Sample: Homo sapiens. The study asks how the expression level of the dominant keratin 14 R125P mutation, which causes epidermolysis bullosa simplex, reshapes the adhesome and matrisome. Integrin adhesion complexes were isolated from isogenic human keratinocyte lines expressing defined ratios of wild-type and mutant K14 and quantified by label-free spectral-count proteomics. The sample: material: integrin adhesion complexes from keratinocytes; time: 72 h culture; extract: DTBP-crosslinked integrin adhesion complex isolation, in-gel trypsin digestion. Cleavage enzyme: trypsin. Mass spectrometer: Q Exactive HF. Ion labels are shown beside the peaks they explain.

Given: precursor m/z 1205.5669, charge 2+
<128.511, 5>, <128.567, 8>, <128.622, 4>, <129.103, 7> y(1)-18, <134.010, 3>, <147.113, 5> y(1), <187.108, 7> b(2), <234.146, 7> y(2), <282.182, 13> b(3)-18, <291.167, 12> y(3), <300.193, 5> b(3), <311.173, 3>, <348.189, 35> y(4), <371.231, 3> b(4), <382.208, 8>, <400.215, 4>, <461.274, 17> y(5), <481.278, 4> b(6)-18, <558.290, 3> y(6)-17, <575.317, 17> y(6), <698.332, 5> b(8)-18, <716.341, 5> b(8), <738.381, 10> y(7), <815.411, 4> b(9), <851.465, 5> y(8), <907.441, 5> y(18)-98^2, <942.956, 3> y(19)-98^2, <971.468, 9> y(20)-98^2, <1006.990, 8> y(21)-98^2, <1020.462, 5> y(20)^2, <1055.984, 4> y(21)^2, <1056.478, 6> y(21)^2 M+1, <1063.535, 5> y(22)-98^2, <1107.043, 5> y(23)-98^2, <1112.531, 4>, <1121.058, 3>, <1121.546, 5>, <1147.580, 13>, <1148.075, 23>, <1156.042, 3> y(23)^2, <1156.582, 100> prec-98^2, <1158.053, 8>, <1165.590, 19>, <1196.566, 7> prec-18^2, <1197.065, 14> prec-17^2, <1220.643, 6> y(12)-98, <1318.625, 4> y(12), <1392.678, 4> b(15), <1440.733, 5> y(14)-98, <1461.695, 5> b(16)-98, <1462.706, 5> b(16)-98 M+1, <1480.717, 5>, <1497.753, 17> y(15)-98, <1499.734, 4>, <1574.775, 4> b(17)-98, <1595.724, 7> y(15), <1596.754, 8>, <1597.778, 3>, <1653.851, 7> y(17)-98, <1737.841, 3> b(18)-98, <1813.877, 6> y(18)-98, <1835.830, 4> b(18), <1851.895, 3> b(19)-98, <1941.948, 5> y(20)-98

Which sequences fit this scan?
VSLAGAC(+57.02)GVGGYGSRS(+79.97)LYNLGGSK
ID confidence: fairly high, 85%
Next best: VSLAGAC(+57.02)GVGGYGS(+79.97)RSLYNLGGSK, very low, 15%
Too few site-determining ions to place the modification firmly.

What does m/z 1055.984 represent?
You are looking at y(21)^2 at m/z 1055.984, which corresponds to the last 21 residues (AGACGVGGYGSRSLYNLGGSK), charge 2+.